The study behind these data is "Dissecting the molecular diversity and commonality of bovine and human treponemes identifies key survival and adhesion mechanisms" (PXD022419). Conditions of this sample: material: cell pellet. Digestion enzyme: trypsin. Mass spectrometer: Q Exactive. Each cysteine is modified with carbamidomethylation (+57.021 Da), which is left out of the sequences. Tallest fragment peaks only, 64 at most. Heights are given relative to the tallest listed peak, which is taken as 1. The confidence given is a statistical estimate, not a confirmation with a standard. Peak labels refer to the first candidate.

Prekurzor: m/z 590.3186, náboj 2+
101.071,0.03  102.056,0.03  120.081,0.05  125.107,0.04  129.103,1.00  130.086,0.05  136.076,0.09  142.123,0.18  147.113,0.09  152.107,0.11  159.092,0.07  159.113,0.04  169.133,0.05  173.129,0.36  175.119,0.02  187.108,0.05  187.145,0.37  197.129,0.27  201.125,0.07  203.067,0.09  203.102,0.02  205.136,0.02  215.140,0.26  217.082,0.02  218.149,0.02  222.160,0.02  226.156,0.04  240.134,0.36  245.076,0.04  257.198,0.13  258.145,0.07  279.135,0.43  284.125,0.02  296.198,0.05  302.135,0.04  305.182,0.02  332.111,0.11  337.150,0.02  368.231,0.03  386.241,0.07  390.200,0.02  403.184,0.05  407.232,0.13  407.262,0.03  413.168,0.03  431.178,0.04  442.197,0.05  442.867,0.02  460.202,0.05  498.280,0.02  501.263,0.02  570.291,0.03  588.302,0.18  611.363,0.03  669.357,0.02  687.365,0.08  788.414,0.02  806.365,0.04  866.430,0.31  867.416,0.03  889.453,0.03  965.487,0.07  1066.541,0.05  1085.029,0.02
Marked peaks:
y2 +PY	279.135
y3 +K	407.232
y6++ +DEK	390.200
y7 +S	866.430
y8 +V	965.487
y9 +T	1066.541
b2 +LT	215.140
b2-H2O	197.129
b3-H2O	296.198
a2	187.145
VSD-H2O internal	284.125
VSD internal	302.135
SDE internal	332.111
EKK-H2O internal	368.231
EKK internal	386.241
TVSD internal	403.184
VSDE internal	431.178
SDEK internal	460.202
Imm-E	102.056
Imm-Y	136.076
Best hit: LTVSDEKKPY, probability 0.99
Mods: none | Chemical formula: C53H86N12O18 | Explained intensity: 40% | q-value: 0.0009 | Protein match: Large ribosomal subunit protein bL34 (rpmH, A0A0B7GSJ0) | Position in protein: 42-51 | Measured neutral mass: 1178.623 Da | Stretches of unproven order: D5-K7, P9-Y10